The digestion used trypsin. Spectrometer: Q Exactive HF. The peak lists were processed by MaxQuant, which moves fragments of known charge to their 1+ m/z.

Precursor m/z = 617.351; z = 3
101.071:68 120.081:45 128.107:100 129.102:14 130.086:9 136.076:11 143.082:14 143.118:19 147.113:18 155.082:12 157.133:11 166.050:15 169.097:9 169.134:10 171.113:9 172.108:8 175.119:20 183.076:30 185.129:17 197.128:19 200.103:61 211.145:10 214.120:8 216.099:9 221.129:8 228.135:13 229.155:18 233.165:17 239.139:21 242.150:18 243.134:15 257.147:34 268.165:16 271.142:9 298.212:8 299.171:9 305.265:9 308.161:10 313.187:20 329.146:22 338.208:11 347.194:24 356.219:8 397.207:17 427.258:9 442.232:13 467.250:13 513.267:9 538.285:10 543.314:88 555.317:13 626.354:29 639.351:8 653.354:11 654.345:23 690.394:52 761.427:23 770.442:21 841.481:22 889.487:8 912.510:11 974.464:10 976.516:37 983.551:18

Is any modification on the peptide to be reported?
None.

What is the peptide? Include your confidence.
1. AQELLAIQAAAVQPVAEK 0.99

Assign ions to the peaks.
y1 (147.113), y3 (347.194), y5 (543.314), y7 (770.442), y8 (841.481), y9 (912.510), y10 (983.551), b2 (200.103), b3 (329.146), b4 (442.232), b5 (555.317), b6 (626.354), y1-H2O (129.102), y1-NH3 (130.086), y6-H2O (653.354), y6-NH3 (654.345), b2-NH3 (183.076), b5-NH3 (538.285), a2 (172.108), int AAA (214.120), int AAV (242.150), int PVA (268.165), int QAA (271.142), int LLA (298.212), int AVQ (299.171), int AIQ (313.187), int ELL-H2O (338.208), int ELL (356.219), int PVAE (397.207), int ELLA (427.258), immonium Q (101.071)

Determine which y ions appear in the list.
y1, y3, y5, y7, y8, y9 and y10.